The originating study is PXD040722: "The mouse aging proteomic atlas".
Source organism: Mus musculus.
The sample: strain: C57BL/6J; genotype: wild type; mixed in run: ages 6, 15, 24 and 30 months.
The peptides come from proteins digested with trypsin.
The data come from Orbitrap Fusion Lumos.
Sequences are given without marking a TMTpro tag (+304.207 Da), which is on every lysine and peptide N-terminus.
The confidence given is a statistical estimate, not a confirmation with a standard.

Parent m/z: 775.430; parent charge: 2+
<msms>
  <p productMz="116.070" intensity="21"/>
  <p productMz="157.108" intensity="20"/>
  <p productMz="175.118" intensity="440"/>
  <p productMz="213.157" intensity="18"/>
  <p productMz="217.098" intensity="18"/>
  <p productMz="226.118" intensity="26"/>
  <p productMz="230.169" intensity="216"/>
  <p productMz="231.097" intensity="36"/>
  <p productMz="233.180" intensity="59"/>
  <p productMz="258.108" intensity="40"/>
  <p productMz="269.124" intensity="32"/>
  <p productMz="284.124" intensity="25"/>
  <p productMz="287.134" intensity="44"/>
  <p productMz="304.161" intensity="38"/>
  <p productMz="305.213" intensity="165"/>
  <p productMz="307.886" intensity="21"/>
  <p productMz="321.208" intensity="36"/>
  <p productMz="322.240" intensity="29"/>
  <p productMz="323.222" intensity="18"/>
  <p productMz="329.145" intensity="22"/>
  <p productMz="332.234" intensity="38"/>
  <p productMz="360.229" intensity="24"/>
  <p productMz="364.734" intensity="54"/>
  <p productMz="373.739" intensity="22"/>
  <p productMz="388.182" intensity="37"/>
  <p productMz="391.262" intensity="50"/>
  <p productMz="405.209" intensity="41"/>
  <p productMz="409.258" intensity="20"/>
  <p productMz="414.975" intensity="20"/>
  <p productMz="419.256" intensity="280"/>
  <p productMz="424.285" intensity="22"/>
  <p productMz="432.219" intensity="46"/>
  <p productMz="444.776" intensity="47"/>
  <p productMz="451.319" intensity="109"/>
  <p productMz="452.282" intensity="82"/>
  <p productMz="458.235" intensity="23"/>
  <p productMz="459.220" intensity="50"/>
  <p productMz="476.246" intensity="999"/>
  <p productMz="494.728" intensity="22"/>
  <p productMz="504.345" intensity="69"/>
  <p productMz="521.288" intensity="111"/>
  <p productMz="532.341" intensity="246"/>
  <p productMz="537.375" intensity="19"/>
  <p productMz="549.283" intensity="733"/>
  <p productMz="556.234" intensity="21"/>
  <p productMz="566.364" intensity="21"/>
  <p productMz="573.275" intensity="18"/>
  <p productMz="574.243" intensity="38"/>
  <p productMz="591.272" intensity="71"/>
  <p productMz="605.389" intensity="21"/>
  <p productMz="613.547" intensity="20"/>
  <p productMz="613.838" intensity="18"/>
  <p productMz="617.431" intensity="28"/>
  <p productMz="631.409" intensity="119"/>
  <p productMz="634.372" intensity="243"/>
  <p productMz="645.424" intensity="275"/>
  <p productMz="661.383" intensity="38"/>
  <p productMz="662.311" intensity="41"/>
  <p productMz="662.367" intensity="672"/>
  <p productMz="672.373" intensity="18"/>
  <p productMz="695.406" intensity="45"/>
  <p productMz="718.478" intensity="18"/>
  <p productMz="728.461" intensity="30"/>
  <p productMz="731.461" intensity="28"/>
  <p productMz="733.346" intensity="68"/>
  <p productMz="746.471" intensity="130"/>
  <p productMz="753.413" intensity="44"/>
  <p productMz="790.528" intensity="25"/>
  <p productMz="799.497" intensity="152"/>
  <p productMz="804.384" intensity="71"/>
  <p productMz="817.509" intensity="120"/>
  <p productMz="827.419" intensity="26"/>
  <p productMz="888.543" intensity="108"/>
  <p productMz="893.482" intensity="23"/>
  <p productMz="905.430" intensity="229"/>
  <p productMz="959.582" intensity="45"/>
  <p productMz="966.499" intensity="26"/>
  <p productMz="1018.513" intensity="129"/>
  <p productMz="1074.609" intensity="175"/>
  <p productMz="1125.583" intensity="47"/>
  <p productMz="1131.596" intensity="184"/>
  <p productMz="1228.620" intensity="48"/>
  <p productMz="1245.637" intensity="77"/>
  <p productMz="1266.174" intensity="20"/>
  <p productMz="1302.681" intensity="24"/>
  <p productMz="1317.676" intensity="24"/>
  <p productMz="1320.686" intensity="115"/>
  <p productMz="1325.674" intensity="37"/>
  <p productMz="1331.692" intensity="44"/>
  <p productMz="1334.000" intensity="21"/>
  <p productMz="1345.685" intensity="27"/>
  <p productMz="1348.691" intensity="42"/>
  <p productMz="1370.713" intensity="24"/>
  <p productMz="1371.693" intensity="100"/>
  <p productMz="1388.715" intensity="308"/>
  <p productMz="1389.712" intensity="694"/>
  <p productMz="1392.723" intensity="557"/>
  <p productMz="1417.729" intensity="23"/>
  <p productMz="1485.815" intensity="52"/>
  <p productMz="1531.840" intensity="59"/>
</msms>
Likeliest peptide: NLLTAAADATER - 0.99
Modified residues: only the fixed ones | Calculated monoisotopic mass: 1548.8432 Da | Source protein: ATP-binding cassette sub-family D member 1 (Abcd1, P48410) | Location: 390-401 | Taxon: Mus musculus | Neutral mass: 1548.845 Da | Order not shown by the fragments: none
Fragment matches:
- y1+, 175.118
- y2+, 304.161
- y3+, 405.209
- y4+, 476.246
- y5+, 591.272
- y6+, 662.311
- y7+, 733.346
- y8+, 804.384
- y9+, 905.430
- y10+, 1018.513
- y11+, 1131.596
- b1+, 419.256
- b2+, 532.341
- b3+, 645.424
- b4+, 746.471
- b5+, 817.509
- b6+, 888.543
- b7+, 959.582
- b8+, 1074.609
- y1-H2O+, 157.108
- y2-NH3+, 287.134
- y3-NH3+, 388.182
- y4-H2O+, 458.235
- y4-NH3+, 459.220
- y5-NH3+, 574.243
- b4-H2O+, 728.461
- b5-H2O+, 799.497
- a1+, 391.262
- a2+, 504.345
- a3+, 617.431
- a4+, 718.478
- TE internal, 231.097
- AAD internal, 258.108
- AAAD internal, 329.145
- intact tag, 305.213